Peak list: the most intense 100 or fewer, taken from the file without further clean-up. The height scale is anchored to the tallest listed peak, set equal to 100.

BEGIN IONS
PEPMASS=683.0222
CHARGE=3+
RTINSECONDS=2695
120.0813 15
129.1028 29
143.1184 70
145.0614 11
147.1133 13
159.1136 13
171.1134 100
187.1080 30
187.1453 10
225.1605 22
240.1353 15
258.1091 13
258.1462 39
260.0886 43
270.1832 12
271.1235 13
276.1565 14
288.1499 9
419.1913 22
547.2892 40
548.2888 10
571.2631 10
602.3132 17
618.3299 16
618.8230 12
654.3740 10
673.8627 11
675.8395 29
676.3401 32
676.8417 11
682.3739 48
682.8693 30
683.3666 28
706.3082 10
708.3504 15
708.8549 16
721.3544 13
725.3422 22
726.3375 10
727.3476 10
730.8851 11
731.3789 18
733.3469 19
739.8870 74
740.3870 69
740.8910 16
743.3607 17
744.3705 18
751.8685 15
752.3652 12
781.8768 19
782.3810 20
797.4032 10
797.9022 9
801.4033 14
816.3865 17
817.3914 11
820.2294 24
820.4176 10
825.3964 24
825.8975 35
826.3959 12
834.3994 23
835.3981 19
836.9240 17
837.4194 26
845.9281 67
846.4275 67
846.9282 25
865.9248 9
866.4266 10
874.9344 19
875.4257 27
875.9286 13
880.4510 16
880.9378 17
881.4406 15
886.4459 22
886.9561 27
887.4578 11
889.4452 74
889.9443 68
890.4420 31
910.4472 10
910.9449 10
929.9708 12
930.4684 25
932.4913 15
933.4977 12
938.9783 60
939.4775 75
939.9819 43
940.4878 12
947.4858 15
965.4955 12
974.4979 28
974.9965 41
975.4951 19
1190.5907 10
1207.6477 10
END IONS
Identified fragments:
y1 +K: 147.1133
y2 +E: 276.1565
y4 +RD: 547.2892
y6 +AD: 733.3469
y7 +T: 834.3994
y8 +L: 947.4858
y10 +FI: 1207.6477
y12^2+ +DR: 739.8870
y13^2+ +D: 797.4032
y14^2+ +P: 845.9281
y15^2+ +S: 889.4452
y16^2+ +V: 938.9783
y17^2+ +A: 974.4979
b2 +VA: 171.1134
b3 +V: 270.1832
y1-18: 129.1028
y2-18: 258.1462
y7-18: 816.3865
y8-17: 930.4684
y11-17^2+: 673.8627
y12-18^2+: 730.8851
y12-17^2+: 731.3789
y14-18^2+: 836.9240
y14-17^2+: 837.4194
y15-17^2+: 880.9378
y16-18^2+: 929.9708
y17-18^2+: 965.4955
a2: 143.1184
VS-28 internal: 159.1136
VS internal: 187.1080
PDDRFI internal: 744.3705
imm F: 120.0813
y4 iso1: 548.2888
y12^2+ iso1: 740.3870
y12^2+ iso2: 740.8910
y13^2+ iso1: 797.9022
y7-18 iso1: 817.3914
y7 iso1: 835.3981
y14^2+ iso1: 846.4275
y14^2+ iso2: 846.9282
y15-17^2+ iso1: 881.4406
y15^2+ iso1: 889.9443
y15^2+ iso2: 890.4420
y16^2+ iso1: 939.4775
y16^2+ iso2: 939.9819
y16^2+ iso3: 940.4878
y17^2+ iso1: 974.9965
y17^2+ iso2: 975.4951
Proposed sequence: VAVSPDDRFILTADRDEK, probability 0.99
Elemental formula: C88H143N25O31
Calculated monoisotopic mass: 2046.0382 Da
Precursor error: +3.2 ppm
Matched intensity: 62%
Bond coverage: 13 of 17
Protein's organism: Homo sapiens
Neutral mass: 2046.045 Da
Stretches of unproven order: D7-R8, F9-I10, A13-D14, R15-D16

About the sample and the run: Source species: Homo sapiens. Fragmentation method: HCD.